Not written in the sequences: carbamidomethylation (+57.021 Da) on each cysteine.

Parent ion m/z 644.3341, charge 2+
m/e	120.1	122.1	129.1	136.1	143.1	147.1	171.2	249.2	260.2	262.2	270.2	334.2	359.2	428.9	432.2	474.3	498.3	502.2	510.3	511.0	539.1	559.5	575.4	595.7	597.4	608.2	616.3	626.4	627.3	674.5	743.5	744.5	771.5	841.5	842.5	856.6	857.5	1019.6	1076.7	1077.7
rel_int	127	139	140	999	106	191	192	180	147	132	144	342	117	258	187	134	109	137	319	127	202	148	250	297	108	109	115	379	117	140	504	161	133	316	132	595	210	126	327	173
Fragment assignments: no ion series assigned
Candidate sequences: none found

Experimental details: Derived from Homo sapiens. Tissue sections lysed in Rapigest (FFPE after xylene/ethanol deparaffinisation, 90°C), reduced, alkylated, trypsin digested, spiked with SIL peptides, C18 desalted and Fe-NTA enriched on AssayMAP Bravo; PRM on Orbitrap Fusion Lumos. Recorded for this sample: material: formalin-fixed paraffin-embedded brain tissue; clinical group: normal brain. The measurements were made on Orbitrap Fusion Lumos. Fragments were measured at unit resolution, so match them within 0.5 m/z.